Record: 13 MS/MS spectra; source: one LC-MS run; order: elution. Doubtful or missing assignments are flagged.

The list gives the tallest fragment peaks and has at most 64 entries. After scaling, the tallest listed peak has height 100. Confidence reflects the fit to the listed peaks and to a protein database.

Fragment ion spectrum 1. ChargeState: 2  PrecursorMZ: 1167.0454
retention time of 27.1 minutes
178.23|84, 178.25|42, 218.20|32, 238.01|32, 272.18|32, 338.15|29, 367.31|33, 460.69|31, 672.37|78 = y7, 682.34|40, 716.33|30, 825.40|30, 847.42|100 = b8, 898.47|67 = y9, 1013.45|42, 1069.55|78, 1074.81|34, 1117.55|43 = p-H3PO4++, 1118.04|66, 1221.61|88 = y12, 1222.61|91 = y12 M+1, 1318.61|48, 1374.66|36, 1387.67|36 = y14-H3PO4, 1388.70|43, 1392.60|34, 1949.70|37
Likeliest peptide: TSNSVEKTPS[Phospho]PPEPEPAGTAQK as its M+1 isotope
ID confidence: about even, 60%
Alternatives: none of these - about even, 40%

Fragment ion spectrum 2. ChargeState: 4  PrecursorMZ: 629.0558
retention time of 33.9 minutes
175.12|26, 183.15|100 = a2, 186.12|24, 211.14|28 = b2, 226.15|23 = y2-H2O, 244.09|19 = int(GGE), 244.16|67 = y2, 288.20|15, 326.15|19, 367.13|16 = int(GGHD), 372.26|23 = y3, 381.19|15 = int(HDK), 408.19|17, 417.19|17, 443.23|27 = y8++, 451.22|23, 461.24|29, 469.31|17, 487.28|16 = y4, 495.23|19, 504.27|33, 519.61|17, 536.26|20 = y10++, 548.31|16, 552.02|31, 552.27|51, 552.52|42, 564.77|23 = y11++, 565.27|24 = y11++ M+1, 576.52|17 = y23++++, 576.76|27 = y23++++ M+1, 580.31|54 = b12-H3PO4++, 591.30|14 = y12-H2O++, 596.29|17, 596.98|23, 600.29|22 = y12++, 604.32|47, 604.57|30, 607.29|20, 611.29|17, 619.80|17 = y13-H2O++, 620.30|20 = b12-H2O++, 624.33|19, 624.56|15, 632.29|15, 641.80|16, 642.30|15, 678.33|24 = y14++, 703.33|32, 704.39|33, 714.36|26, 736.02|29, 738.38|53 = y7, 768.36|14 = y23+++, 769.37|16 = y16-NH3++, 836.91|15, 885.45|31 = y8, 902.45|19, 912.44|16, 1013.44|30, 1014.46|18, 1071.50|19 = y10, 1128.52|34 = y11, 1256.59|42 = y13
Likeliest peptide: PLPPS[Phospho]GSKDQAVGAGGEFGGHDKPK
ID confidence: about even, 45%
Alternatives: PLPPSGS[Phospho]KDQAVGAGGEFGGHDKPK - about even, 40%
Same sequence; the site is what is uncertain.
Source protein: Vesicular inhibitory amino acid transporter (Slc32a1, O35633)
Position in protein: 91-115
Protein's organism: Mus musculus

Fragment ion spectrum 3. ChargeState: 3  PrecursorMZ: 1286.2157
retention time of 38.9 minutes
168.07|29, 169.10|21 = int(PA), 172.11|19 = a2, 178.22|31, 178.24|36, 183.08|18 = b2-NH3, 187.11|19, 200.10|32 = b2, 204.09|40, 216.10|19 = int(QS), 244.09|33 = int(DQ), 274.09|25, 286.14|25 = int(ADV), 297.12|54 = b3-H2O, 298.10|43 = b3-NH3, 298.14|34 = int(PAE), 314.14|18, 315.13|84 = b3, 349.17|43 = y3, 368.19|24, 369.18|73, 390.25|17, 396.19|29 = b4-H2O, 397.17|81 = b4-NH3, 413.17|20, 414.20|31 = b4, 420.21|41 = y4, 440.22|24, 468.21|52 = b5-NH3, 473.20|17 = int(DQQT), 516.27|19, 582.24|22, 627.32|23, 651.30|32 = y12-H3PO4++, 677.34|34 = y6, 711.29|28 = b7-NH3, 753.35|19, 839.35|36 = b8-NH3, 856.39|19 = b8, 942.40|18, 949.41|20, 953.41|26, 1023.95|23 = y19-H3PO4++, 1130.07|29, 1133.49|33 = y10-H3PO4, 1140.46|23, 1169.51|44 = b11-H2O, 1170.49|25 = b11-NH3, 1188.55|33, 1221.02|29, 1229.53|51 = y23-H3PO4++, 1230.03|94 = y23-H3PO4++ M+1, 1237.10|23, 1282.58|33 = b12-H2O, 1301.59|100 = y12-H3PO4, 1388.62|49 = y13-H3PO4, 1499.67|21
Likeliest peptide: QADVADQQTTELPAENGETENQSPAS[Phospho]EEEKEAKSD as its M+1 isotope
ID confidence: highly likely, 90%
Formula: C151H240N43O73P
Source protein: Non-histone chromosomal protein HMG-14 (Hmgn1, P18608)
Position in protein: 62-96
Protein's organism: Mus musculus

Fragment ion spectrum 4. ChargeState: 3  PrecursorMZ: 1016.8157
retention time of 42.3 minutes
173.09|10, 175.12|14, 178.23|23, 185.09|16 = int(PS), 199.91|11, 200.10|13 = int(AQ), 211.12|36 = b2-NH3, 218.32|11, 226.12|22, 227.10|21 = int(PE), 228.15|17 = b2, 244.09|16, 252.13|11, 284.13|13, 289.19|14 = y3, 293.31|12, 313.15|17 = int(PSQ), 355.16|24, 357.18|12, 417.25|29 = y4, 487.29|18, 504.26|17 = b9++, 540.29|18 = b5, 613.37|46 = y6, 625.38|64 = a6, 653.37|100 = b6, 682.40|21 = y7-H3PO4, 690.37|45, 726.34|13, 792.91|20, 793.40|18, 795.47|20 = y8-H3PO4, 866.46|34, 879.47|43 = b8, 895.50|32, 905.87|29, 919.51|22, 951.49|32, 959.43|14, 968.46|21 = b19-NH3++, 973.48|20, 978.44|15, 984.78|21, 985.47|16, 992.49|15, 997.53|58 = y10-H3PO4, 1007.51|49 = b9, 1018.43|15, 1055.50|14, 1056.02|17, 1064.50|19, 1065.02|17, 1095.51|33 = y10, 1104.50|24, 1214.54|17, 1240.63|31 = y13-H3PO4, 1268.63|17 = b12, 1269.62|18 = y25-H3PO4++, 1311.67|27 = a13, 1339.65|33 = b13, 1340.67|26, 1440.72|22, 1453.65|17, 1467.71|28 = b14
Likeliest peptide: ARPSQLPEQSSSAQQNGSVSDIS[Phospho]PVQAAK as its M+1 isotope
ID confidence: highly likely, 90%
Alternatives: ARPSQLPEQSSSAQQN[Deamidated]GSVS[Phospho]DISPVQAAK - less likely, 10%
Formula: C122H204N39O50P
Source protein: Kinesin-like protein KIF2A (Kif2a, P28740)
Position in protein: 117-145
Protein's organism: Mus musculus

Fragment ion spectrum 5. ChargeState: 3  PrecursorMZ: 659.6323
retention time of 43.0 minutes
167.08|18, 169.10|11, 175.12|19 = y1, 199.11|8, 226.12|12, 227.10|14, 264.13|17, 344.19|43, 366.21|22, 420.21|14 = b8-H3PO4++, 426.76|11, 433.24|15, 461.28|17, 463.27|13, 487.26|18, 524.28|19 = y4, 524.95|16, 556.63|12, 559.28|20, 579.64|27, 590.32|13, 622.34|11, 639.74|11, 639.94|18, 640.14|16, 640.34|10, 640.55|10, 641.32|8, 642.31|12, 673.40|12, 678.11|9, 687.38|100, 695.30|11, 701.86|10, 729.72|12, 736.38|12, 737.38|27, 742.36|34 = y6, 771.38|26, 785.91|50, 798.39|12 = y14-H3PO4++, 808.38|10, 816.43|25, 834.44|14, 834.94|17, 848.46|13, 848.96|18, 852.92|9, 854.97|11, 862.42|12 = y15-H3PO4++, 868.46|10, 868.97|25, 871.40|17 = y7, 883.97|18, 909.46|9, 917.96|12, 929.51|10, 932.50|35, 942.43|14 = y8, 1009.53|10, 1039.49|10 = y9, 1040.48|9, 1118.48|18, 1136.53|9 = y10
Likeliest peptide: GPQYRAS[Phospho]PPAESMSVYR as its M+1 isotope
ID confidence: highly likely, 90%
Formula: C82H127N24O29PS
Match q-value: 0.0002
Source protein: Protein TANC2 (Tanc2, A2A690)
Position in protein: 1543-1559
Protein's organism: Mus musculus

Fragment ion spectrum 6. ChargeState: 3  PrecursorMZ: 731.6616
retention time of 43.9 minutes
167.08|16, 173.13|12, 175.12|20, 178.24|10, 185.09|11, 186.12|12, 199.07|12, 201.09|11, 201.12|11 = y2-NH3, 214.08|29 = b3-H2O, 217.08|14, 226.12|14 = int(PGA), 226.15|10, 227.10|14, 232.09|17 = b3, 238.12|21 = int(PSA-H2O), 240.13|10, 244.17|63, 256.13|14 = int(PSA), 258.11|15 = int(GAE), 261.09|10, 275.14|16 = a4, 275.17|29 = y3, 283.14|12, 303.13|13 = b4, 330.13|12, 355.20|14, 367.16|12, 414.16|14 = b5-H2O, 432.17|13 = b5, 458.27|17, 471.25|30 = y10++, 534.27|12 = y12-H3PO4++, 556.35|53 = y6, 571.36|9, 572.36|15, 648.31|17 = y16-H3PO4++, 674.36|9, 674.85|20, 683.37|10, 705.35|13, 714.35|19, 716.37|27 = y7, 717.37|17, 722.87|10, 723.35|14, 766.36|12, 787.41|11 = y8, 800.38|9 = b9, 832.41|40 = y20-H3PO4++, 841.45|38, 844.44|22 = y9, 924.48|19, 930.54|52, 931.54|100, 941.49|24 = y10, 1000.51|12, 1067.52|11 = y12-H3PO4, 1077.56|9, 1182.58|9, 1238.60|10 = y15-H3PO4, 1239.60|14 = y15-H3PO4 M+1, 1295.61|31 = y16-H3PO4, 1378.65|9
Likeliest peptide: SSGAEPSALGGGGGS[Phospho]PGAC[Carbamidomethyl]PALGAK
ID confidence: almost certain, 99%
Formula: C86H142N27O36PS
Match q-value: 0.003
Source protein: Reticulon-3 (Rtn3, Q9ES97)
Position in protein: 17-41
Protein's organism: Mus musculus

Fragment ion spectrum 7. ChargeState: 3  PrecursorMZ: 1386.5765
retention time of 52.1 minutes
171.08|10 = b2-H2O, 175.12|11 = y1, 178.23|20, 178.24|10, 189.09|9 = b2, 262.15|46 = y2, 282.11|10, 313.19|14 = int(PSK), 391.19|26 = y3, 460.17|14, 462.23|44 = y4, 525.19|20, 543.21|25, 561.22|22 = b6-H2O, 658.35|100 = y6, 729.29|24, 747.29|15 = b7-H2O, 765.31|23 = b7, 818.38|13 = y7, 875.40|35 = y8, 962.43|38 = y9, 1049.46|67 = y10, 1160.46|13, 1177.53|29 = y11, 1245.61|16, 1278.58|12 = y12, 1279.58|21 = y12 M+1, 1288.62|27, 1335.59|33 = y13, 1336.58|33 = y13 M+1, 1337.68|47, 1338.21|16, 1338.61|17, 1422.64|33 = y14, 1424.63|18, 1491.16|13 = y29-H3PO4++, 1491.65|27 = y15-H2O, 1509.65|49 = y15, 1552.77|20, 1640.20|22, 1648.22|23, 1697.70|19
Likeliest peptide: TSSSSEWPSEPSKGNS[Phospho]LDSDEC[Carbamidomethyl]SLSSGTQSSGC[Carbamidomethyl]PVAESR as its M+1 isotope
ID confidence: less likely, 25%
Alternatives: TSSSSEWPSEPS[Phospho]KGNSLDSDEC[Carbamidomethyl]SLSSGTQSSGC[Carbamidomethyl]PVAESR as its M+1 isotope - less likely, 20%; TSSSSEWPSEPSKGNSLDS[Phospho]DEC[Carbamidomethyl]SLSSGTQSSGC[Carbamidomethyl]PVAESR as its M+1 isotope - less likely, 20%; TSSSSEWPSEPSKGNSLDSDEC[Carbamidomethyl]S[Phospho]LSSGTQSSGC[Carbamidomethyl]PVAESR as its M+1 isotope - less likely, 10%; none of these - less likely, 25%
Same sequence; the site is what is uncertain.

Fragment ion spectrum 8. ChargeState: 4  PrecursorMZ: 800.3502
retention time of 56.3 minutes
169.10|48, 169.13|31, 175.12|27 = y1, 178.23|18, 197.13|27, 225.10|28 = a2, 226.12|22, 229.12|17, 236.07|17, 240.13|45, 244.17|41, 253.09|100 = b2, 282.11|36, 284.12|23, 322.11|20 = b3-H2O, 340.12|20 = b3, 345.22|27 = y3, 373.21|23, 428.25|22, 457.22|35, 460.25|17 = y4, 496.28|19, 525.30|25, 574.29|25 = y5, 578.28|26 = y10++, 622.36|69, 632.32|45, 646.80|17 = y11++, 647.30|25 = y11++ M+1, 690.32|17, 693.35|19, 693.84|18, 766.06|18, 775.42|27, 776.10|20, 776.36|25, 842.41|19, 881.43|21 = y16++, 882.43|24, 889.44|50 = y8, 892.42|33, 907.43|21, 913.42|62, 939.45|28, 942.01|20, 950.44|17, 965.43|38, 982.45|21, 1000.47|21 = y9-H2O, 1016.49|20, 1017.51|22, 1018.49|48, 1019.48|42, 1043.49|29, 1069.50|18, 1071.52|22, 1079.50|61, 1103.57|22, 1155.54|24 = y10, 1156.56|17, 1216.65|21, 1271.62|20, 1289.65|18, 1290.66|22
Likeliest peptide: DHSSPFYS[Phospho]PSHNGLLADHHESLDNDVAR as its M+1 isotope
ID confidence: less likely, 35%
Alternatives: DHSS[Phospho]PFYSPSHNGLLADHHESLDNDVAR as its M+1 isotope - less likely, 20%; DHSSPFY[Phospho]SPSHNGLLADHHESLDNDVAR as its M+1 isotope - less likely, 20%; DHSS[Phospho]PFYSPSHN[Deamidated]GLLADHHESLDNDVAR - less likely, 10%; none of these - less likely, 15%
Source protein: PALM2-AKAP2 fusion protein (Pakap, O54931)
Position in protein: 220-247
Protein's organism: Mus musculus

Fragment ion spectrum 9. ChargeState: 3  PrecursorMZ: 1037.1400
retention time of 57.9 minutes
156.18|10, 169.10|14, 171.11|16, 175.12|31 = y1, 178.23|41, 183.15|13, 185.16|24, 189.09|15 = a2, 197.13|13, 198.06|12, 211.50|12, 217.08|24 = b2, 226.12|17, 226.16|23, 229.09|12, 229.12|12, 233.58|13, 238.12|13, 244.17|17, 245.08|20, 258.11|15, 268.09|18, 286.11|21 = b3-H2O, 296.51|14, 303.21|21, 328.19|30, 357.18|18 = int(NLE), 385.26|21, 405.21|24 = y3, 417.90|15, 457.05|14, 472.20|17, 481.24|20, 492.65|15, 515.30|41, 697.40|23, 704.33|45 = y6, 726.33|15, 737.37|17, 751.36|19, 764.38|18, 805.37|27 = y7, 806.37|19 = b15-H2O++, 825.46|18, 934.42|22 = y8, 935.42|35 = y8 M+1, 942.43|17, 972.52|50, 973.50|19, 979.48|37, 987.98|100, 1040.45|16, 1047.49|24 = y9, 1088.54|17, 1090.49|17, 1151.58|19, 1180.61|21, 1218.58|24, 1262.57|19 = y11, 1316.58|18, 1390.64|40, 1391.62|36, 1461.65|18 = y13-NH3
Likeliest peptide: DTSLPKGDT[Phospho]PPPETITDTNLETPSDTER as its M+2 isotope
ID confidence: about even, 55%
Alternatives: DTS[Phospho]LPKGDTPPPETITDTNLETPSDTER as its M+2 isotope - less likely, 25%; none of these - less likely, 20%
Same sequence; the site is what is uncertain.
Source protein: Capping protein inhibiting regulator of actin like (Cracdl, E9Q3M9)
Position in protein: 652-679
Protein's organism: Mus musculus

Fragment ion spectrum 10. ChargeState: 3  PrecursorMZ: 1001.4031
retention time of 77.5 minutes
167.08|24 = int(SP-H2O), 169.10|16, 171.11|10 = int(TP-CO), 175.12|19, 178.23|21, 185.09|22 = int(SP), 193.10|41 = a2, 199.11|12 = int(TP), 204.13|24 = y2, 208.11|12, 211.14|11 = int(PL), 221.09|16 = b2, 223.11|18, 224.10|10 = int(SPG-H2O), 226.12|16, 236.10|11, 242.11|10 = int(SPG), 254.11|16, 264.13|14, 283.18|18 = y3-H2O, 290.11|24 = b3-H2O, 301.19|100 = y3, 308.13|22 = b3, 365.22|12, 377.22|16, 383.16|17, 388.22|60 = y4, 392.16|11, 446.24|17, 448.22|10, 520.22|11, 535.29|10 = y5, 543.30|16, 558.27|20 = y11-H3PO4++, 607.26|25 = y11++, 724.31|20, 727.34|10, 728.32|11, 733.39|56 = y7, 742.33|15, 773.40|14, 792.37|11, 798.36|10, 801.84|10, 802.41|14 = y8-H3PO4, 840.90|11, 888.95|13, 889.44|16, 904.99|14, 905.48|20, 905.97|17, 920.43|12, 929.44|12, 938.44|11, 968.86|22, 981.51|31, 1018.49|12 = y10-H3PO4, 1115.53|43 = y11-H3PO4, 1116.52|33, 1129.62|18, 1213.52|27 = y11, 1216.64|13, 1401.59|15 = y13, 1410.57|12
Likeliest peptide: GYSY[Phospho]FT[Phospho]GSSPPLSPSTPSES[Phospho]PTFSPGK
ID confidence: less likely, 30%
Alternatives: GYSYFT[Phospho]GSSPPLS[Phospho]PSTPS[Phospho]ESPTFSPGK - less likely, 20%; GYSYFT[Phospho]GSS[Phospho]PPLSPSTPS[Phospho]ESPTFSPGK - less likely, 20%; GYSYFT[Phospho]GS[Phospho]SPPLSPSTPS[Phospho]ESPTFSPGK - less likely, 5%; none of these - less likely, 25%
Same sequence; the site is what is uncertain.

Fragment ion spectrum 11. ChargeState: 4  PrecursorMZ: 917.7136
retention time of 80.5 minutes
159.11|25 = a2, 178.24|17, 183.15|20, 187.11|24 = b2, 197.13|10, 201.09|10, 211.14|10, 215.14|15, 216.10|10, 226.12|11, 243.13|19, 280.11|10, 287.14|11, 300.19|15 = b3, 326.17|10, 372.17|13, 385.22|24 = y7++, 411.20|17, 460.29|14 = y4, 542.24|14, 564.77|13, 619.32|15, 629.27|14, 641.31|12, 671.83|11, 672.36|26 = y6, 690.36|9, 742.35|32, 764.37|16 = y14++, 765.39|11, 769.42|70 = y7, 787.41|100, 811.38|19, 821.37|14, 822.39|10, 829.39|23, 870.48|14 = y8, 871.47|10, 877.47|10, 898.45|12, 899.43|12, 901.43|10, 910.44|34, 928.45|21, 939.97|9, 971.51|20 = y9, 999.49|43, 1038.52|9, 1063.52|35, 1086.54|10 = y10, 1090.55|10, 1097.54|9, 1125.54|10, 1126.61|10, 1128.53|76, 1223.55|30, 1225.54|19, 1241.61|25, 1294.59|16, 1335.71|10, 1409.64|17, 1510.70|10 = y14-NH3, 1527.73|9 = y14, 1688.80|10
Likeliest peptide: SVIEPLPVT[Phospho]PTRDVATSPISPTENN[Deamidated]TTPPDALTR
ID confidence: more likely than not, 80%
Alternatives: SVIEPLPVT[Phospho]PTRDVATSPISPTEN[Deamidated]NTTPPDALTR - less likely, 5%; none of these - less likely, 15%
Source protein: Serine/threonine-protein kinase PAK 1 (Pak1, O88643)
Position in protein: 204-237
Protein's organism: Mus musculus

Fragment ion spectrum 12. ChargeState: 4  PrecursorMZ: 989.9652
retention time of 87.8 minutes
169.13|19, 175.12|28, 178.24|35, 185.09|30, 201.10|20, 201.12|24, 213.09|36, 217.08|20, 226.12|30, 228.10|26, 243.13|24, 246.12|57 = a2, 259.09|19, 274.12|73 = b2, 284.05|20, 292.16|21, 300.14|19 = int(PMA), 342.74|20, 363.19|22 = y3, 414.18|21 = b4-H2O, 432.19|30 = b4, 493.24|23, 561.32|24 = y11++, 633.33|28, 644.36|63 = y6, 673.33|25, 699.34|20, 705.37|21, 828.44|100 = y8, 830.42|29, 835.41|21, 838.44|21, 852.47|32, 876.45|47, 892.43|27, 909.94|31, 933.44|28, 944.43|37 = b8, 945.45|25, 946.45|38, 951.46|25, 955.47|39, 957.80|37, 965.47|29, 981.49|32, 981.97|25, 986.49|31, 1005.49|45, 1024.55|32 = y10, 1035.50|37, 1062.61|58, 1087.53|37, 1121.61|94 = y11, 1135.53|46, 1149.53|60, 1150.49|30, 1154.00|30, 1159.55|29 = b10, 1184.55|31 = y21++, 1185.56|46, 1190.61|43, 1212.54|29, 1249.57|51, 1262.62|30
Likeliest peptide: SWASLFHDSKPSASSPMAY[Phospho]VETKC[Carbamidomethyl]SPPVPSPLASEK as its M+1 isotope
ID confidence: about even, 50%
Alternatives: SWASLFHDSKPSASSPMAYVETKC[Carbamidomethyl]S[Phospho]PPVPSPLASEK as its M+1 isotope - less likely, 20%; SWASLFHDSKPSASS[Phospho]PMAYVETKC[Carbamidomethyl]SPPVPSPLASEK as its M+1 isotope - less likely, 5%; none of these - less likely, 25%
Same sequence; the site is what is uncertain.

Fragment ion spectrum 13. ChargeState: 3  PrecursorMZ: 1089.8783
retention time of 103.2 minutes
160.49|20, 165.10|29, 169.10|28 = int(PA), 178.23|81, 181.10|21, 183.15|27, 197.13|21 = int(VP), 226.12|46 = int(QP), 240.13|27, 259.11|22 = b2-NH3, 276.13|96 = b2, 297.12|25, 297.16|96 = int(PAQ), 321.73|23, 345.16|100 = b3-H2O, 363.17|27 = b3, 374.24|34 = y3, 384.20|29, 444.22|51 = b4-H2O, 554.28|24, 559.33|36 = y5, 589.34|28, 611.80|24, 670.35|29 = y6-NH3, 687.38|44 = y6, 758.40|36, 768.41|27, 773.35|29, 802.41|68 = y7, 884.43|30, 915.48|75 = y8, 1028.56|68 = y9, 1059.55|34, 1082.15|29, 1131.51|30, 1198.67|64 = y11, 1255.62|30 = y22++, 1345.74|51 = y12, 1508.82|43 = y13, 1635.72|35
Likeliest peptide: FQSVPAQPGQTS[Phospho]PLLQYFGILLDQGQLNK
ID confidence: more likely than not, 75%
Alternatives: FQSVPAQPGQT[Phospho]SPLLQYFGILLDQGQLNK - less likely, 10%; none of these - less likely, 15%
Same sequence; the site is what is uncertain.

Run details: Sample origin: Mus musculus. The digestion used trypsin. The fragmentation method was HCD, and the measurements were made on Orbitrap Fusion Lumos.